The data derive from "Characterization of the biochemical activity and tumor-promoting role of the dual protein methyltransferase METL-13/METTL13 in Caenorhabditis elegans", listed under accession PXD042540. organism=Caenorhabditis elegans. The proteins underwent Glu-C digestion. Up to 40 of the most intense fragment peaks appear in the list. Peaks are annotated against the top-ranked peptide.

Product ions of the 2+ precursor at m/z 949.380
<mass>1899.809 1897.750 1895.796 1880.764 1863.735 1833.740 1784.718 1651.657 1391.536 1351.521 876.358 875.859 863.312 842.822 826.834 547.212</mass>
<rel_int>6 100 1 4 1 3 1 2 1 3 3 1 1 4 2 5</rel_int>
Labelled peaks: b5 (547.212), y14 2+ (842.822), b15 2+ (875.859), y11 (1351.521), b14 (1651.657), precursor (1897.750)
Candidates, best first: {"NVM[Oxidation]ADPNNYRDDDDVE": "good"}
Modifications: oxidation on M3; Share of listed intensity explained: 83%; Backbone bonds with an ion: 4 of 15; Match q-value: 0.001; Order taken from the database: N1-V2, M3-D5, P6-D14